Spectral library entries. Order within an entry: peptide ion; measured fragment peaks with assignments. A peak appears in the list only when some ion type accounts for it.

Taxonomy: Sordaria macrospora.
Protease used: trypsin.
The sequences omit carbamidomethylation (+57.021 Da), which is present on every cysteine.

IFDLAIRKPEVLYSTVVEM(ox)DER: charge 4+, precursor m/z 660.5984
185.126 136 internal-LA
201.122 150 internal-TV
227.102 105 internal-PE
229.119 80 internal-DL
233.164 340 a2
261.159 157 b2
300.155 86 internal-DLA
304.161 565 y2
376.187 408 b3
419.186 169 y3
502.225 182 y4-CH4SO
560.303 166 b5
566.223 392 y4
592.337 44 b10^2
631.269 688 y5-CH4SO
677.253 133 y5-H2O
695.264 999 y5
698.418 50 b12^2
730.331 569 y6-CH4SO
794.334 991 y6
829.482 50 b7
893.403 64 y7
957.582 46 b8
1728.948 398 b15-H2O
P(correct): 0.99

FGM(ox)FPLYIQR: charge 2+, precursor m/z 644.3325
101.070 48 Q immonium
120.081 510 F immonium
136.076 60 Y immonium
175.119 85 y1
205.097 68 b2
288.133 79 b3-CH4SO
352.131 272 b3
390.234 50 internal-LYI
395.231 64 y6^2
416.260 40 y3
579.322 80 y4
612.330 64 precursor-CH4SO^2
692.400 76 y5
789.461 999 y6
936.530 329 y7
P(correct): 0.99

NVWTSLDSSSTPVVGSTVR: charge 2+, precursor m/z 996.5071
159.091 513 W immonium
175.118 75 y1
186.124 377 a2
214.118 426 b2
260.139 30 internal-WT-CO
288.133 157 internal-WT
375.235 30 y3
400.197 377 b3
417.197 20 internal-TSLD
462.265 58 y4
483.233 36 b4-H2O
501.243 212 b4
519.288 485 y5
570.265 155 b5-H2O
618.357 230 y6
683.353 98 b6-H2O
701.361 31 b6
717.422 18 y7
797.456 32 y8-NH3
814.478 999 y8
915.519 248 y9
1002.552 423 y10
1089.588 429 y11
1176.624 619 y12
1274.629 28 y13-NH3
1291.647 851 y13
1404.725 387 y14
1491.770 236 y15
1592.811 332 y16
1593.814 448 y16+i
P(correct): 0.99

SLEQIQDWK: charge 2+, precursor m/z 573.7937
84.045 34 E-H2O immonium
84.081 37 K-NH3 immonium
86.097 238 L/I immonium
101.071 33 Q immonium
102.055 36 E immonium
130.086 45 y1-NH3
147.113 106 y1
159.092 32 W immonium
173.129 999 a2
201.123 318 b2
215.139 26 internal-LE-CO
240.098 113 internal-EQ-H2O
242.150 35 internal-QI
243.134 18 internal-LE
244.093 29 internal-QD
258.108 81 internal-EQ
312.156 14 b3-H2O
315.181 12 y2-H2O
316.166 21 y2-NH3
330.165 45 b3
333.192 293 y2
353.182 59 internal-LEQ-H2O
357.176 48 internal-IQD
371.192 27 internal-LEQ
430.169 11 internal-QDW
440.215 18 b4-H2O
448.219 131 y3
458.227 30 b4
558.267 56 y4-H2O
559.251 110 y4-NH3
576.279 178 y4
689.362 190 y5
799.407 44 y6-H2O
800.393 98 y6-NH3
817.423 98 y6
928.449 81 y7-H2O
946.467 292 y7
P(correct): 0.99

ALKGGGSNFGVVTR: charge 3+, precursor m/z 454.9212
120.081 751 F immonium
157.134 143 a2
158.092 20 y1-NH3
175.119 165 y1
185.129 43 b2
188.120 12 y3^2
201.122 28 internal-VT
205.097 25 internal-FG
256.166 17 internal-GVV
259.140 81 y2-NH3
276.166 159 y2
357.223 21 y3-H2O
358.208 38 y3-NH3
375.235 714 y3
427.262 12 b5
449.249 18 precursor-NH3^3
474.302 276 y4
484.285 21 b6
514.296 16 y5-NH3
531.324 999 y5
553.310 44 b7-H2O
571.317 43 b7
581.310 12 y12-NH3^2
589.818 27 y12^2
667.352 55 b8-H2O
668.337 50 b8-NH3
678.392 159 y6
685.363 359 b8
872.418 80 b10-NH3
889.447 62 b10
P(correct): 0.99